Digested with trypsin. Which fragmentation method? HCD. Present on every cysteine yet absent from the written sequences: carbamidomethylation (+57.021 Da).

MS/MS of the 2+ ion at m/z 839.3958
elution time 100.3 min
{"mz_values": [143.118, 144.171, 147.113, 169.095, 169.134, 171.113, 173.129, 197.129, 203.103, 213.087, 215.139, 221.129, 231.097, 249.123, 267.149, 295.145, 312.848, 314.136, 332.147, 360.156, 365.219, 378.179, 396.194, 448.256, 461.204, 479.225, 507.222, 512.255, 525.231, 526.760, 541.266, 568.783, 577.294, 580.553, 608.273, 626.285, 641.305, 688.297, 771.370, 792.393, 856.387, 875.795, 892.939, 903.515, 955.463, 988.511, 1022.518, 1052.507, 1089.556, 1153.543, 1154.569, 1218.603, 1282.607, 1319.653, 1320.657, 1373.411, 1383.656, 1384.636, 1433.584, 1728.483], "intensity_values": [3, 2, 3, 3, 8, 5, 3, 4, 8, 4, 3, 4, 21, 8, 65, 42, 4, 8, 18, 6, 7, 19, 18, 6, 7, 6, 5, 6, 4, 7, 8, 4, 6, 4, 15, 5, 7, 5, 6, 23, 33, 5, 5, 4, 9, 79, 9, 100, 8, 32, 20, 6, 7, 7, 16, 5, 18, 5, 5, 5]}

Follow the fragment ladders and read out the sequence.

A neutral mass of 1676.777 Da follows from the precursor at m/z 839.3958 with charge 2+.

The y-ion series, read from the C-terminus, with a start of 19.018 (water plus a proton):
y1 147.113: +128.095 = K
y3 365.219: +218.106 = a gap that could be A + F
y4 512.255: +147.036 = M(+15.99)
y5 641.305: +129.050 = E
y7 856.387: +215.082 = a gap that could be N + T, or Q + S
y8 955.463: +99.076 = V
y9 1052.507: +97.044 = P
y10 1153.543: +101.036 = T
The last y ion falls 524.24 short of MH+, which corresponds to an unread stretch

With a proton (1.007) as the starting point, the b ladder from the N-terminus reads:
b2 295.145: +294.138 = maybe F + F
b3 396.194: +101.049 = T
b4 525.231: +129.037 = E
b5 626.285: +101.054 = T

Reading, N- to C-terminus: {294.138}TETPV{215.082}EM(+15.99){218.106}K (unresolved stretches are given as masses).

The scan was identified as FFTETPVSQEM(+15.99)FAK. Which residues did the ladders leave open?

294.138: FF, 294.137 by calculation
215.082: SQ, 215.091 by calculation
218.106: FA, 218.106 by calculation
Whole peptide: calculated 1676.776 Da, measured 1676.777.

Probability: 99%
Peak labels:
- y1, 147.11
- int. PV-28, 169.13
- int. PV, 197.13
- int. TE-28, 203.10
- int. TE-18, 213.09
- int. FT-28, 221.13
- int. TE, 231.10
- int. FT, 249.12
- a2, 267.15
- b2, 295.15
- int. TET-18, 314.14
- int. TET, 332.15
- y3, 365.22
- b3-18, 378.18
- b3, 396.19
- y4-64, 448.26
- b4-18, 507.22
- y4, 512.26
- b4, 525.23
- y9^2, 526.76
- int. PVSQE, 541.27
- b5-18, 608.27
- b5, 626.29
- y5, 641.31
- int. PVSQEM(+15.99), 688.30
- y7-64, 792.39
- y7, 856.39
- y8, 955.46
- y9-64, 988.51
- y9, 1052.51
- y10-64, 1089.56
- y10, 1153.54
- y11-64, 1218.60
- y11, 1282.61
- y12-64, 1319.65
- y12, 1383.66